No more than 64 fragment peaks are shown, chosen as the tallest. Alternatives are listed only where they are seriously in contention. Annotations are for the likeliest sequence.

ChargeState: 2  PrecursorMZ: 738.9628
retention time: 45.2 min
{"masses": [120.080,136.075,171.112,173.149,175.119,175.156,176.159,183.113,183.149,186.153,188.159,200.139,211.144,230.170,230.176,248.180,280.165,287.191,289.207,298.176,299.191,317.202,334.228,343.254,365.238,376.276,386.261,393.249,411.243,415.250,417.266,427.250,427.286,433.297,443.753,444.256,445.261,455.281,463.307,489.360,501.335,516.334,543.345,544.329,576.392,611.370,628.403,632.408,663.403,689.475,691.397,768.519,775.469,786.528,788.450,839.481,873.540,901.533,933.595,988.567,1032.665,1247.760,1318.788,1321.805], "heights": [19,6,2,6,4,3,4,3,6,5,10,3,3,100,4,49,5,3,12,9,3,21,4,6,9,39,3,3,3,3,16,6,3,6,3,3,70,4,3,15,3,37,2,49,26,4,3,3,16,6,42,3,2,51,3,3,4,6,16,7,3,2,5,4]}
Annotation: 376.28: y1, 489.36: y2, 576.39: y3, 689.48: y4, 786.53: y5, 933.60: y6, 1032.67: y7, 317.20: b1, 445.26: b2, 544.33: b3, 691.40: b4, 788.45: b5, 901.53: b6, 988.57: b7, 768.52: y5-H2O, 427.25: b2-H2O, 289.21: a1, 417.27: a2, 516.33: a3, 663.40: a4, 873.54: a6, 183.15: int PL-CO, 211.14: int PL, 280.17: int PLS-H2O, 298.18: int PLS, 120.08: immonium F, 230.17: whole tag
ID: [TMT6plex]-SQVFPLSLK[TMT6plex], near certain
Theoretical neutral mass: 1475.9117 Da
Precursor mass error: -0.5 ppm
Intensity explained: 76%
Stretches of unproven order: none

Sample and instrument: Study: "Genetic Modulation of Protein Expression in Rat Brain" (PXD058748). The biological source of the sample is Rattus norvegicus. Recorded for this sample: material: whole brain. Proteolysis: trypsin. The fragmentation method was HCD, and the measurements were made on Orbitrap Fusion.